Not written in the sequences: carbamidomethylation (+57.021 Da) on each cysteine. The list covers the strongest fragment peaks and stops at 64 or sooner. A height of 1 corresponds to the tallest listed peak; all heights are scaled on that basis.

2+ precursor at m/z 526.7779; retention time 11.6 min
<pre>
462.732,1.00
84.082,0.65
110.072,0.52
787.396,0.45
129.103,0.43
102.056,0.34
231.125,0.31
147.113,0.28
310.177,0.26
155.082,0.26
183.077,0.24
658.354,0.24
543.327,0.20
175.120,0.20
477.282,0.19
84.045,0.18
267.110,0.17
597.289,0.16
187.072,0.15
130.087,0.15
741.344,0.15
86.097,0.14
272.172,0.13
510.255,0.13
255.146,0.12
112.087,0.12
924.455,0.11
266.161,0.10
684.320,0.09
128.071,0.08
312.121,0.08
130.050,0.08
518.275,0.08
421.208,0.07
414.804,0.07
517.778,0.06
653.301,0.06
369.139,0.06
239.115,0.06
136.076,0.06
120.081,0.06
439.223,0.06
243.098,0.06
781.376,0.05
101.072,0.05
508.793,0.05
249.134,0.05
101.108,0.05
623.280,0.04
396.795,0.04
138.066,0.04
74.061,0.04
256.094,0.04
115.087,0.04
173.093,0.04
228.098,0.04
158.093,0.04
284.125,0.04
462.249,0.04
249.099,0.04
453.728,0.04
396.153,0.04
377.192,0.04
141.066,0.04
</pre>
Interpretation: KHEDSAIPR (0.99)
Molecular formula: C44H73N15O15
Monoisotopic mass: 1051.5411 Da
Mass error: +0.2 ppm
Bonds covered: 6 of 8
From protein: Cell division cycle 5-like protein (CDC5L, Q99459)
Protein positions: 757-765
Species: Homo sapiens
Neutral mass: 1051.541 Da
Order not shown by the fragments: S5-I7
Peak annotations: [(175.12, "y1"), (272.17, "y2"), (543.33, "y5"), (658.35, "y6"), (787.40, "y7"), (924.46, "y8"), (462.73, "y8++"), (266.16, "b2"), (158.09, "y1-NH3"), (255.15, "y2-NH3"), (453.73, "y8-H2O++"), (249.13, "b2-NH3"), (377.19, "b3-H2O"), (101.11, "a1"), (517.78, "parent-H2O++"), (84.05, "E-H2O immonium"), (84.08, "K-NH3 immonium"), (86.10, "L/I immonium"), (102.06, "E immonium"), (110.07, "H immonium"), (112.09, "R-NH3 immonium"), (518.28, "parent-H2O++ isotope")]

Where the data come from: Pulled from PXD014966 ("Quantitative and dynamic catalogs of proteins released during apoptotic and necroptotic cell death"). Species sampled: Homo sapiens. Conditions of this sample: time: 7 h; method: label-free. Proteolysis was carried out with trypsin. The technique used to fragment the peptides was HCD.